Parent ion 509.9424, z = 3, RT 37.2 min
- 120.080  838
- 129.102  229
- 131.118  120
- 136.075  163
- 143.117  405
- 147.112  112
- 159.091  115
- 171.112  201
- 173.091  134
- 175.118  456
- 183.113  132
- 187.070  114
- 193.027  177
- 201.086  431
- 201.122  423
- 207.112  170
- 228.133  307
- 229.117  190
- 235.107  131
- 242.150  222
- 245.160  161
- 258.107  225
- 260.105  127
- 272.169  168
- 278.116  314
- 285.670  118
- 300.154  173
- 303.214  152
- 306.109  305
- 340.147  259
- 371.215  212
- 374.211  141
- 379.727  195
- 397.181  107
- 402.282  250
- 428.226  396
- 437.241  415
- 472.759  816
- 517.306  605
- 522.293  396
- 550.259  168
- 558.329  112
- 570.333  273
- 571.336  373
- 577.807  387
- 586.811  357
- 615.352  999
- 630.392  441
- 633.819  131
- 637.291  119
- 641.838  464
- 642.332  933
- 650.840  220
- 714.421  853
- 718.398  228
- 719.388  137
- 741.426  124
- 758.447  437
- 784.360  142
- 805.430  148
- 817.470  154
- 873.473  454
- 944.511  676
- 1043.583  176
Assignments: {"y11-NH3²⁺": 642.332, "y8²⁺": 472.759, "y8": 944.511, "y4": 517.306, "y11-H2O²⁺": 641.838, "y1": 175.118, "y7": 873.473, "y5": 630.392, "y6": 758.447, "int(EV-CO)": 201.122, "y7²⁺": 437.241, "int(GL-CO)": 143.117, "y9²⁺": 522.293, "y10-H2O²⁺": 577.807, "y10²⁺": 586.811, "b3": 228.133, "y3": 402.282, "int(QE)": 258.107, "int(LQ)": 242.150, "y11²⁺": 650.840, "y6-NH3²⁺": 371.215, "int(GL)": 171.112, "y6²⁺": 379.727, "int(EV)": 229.117, "y9": 1043.583, "int(EVA)": 300.154, "y2": 303.214, "y6-NH3": 741.426, "int(AD)": 187.070}
Peptide matches:
#1 GGLQEVADQLDVKR (prob. 99%)
Molecular formula: C64H110N20O23; Share of listed intensity explained: 55%; Cleavages seen: 11 of 13; From protein: CCR4-NOT transcription complex subunit 7 (ccf-1, Q17345); Protein positions: 222-235; Protein's organism: Caenorhabditis elegans; Precursor neutral mass: 1526.805 Da; Order taken from the database: G1-L3

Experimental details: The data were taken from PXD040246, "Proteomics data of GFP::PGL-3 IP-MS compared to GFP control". Taxon: Caenorhabditis elegans. Recorded for this sample: material: embryos; treatment: heat stress (26 °C); extract: GFP-Trap immunoprecipitation. For digestion, trypsin was used. Run on Orbitrap Exploris 480, fragmented with HCD.